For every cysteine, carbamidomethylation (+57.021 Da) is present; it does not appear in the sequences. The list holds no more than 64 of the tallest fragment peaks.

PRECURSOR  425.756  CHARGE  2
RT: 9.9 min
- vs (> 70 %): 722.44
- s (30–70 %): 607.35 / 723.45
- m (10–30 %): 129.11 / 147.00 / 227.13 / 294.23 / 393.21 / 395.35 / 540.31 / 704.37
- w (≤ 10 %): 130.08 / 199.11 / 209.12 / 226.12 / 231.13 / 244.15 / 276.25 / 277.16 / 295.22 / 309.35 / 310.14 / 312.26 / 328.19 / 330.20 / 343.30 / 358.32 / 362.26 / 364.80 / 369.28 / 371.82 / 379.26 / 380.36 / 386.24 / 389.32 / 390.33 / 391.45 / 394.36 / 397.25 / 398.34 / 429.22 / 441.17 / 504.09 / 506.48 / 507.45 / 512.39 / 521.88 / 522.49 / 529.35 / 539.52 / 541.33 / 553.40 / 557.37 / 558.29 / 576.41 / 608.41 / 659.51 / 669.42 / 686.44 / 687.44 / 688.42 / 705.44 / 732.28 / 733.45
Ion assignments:
mz,ion
147.00,y1 +K
294.23,y2 +F
393.21,y3 +V
607.35,y5 +TI
722.44,y6 +D
244.15,b2 +KD
557.37,b5 +TIV
704.37,b6 +F
129.11,y1-H2O
276.25,y2-H2O
226.12,b2-H2O
227.13,b2-NH3
328.19,b3-NH3
441.17,b4-NH3
540.31,b5-NH3
686.44,b6-H2O
687.44,b6-NH3
529.35,a5
394.36,y3 isotope
541.33,b5-NH3 isotope
558.29,b5 isotope
608.41,y5 isotope
688.42,b6-NH3 isotope
705.44,b6 isotope
723.45,y6 isotope
Assignment: KDTIVFK (prob. 99%)
Modifications: none | Intensity explained: 75% | Bond coverage: 5 of 6 | Protein match: C4b-binding protein alpha chain (C4BPA, P04003) | Location: 260-266 | Neutral mass: 849.497 Da

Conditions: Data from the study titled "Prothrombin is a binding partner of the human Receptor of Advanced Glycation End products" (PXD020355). Sample species: Homo sapiens. Enzyme: trypsin. Measured on LTQ Orbitrap (CID). Fragment tolerance: 0.5 m/z.